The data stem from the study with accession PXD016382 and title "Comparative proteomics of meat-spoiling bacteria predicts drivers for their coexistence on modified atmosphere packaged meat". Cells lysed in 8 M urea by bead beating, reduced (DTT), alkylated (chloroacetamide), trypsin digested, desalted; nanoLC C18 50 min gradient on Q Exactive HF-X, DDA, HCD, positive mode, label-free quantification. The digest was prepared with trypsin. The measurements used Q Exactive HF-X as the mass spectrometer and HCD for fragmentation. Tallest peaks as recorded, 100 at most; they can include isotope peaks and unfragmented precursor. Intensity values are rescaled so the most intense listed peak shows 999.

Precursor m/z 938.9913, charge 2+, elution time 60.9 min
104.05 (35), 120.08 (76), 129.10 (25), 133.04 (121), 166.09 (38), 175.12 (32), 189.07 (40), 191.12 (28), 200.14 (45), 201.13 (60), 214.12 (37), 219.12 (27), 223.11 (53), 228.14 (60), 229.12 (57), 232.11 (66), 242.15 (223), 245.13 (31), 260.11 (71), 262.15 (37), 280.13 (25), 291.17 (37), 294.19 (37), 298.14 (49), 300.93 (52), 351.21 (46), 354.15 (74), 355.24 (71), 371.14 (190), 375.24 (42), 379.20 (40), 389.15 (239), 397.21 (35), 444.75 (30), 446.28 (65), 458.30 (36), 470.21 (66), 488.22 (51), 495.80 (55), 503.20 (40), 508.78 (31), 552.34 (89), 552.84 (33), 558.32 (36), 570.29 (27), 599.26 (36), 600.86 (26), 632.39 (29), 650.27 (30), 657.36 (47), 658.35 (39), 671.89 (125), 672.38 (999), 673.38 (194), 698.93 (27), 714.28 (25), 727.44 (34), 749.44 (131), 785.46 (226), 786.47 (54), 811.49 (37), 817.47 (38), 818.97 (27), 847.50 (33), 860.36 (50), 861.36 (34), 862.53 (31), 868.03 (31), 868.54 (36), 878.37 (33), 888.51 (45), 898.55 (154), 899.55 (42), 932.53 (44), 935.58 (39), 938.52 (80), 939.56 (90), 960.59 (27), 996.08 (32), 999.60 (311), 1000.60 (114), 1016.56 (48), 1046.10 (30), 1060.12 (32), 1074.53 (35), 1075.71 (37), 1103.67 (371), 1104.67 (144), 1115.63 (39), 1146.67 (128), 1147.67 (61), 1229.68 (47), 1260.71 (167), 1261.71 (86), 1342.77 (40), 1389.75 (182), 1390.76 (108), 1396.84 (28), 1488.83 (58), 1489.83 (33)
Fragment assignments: 120.08 imm. F, 133.04 imm. C(cam), 175.12 y(1), 201.13 a(2), 229.12 b(2), 232.11 internal VC(+57.02)-CO, 260.11 internal VC(+57.02), 262.15 y(2), 280.13 internal PEA-H2O, 298.14 internal PEA, 371.14 b(3)-H2O, 389.15 b(3), 446.28 y(4), 470.21 b(4)-H2O, 488.22 b(4), 503.20 internal C(+57.02)VEN, 599.26 b(5)-H2O, 672.38 y(6), 673.38 y(6) M+1, 714.28 b(6)-NH3, 785.46 y(7), 786.47 y(7) M+1, 860.36 b(7)-H2O, 898.55 y(8), 899.55 y(8) M+1, 999.60 y(9), 1000.60 y(9) M+1, 1146.67 y(10), 1147.67 y(10) M+1, 1260.71 y(11), 1261.71 y(11) M+1, 1389.75 y(12), 1390.76 y(12) M+1, 1488.83 y(13), 1489.83 y(13) M+1
Possible identities:
- EVC(+57.02)VENFTLIPEALSR 99%
Precursor error: +14.9 ppm
Matched intensity: 56%
Bond coverage: 12 of 15
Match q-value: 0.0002
Protein match: PF03932 family protein CutC (cutC, A0AAW9JT84)
Position in protein: 5-20
Protein's organism: Carnobacterium maltaromaticum
Measured neutral mass: 1875.968 Da
Stretches of unproven order: E1-V2, P11-E12, A13-L14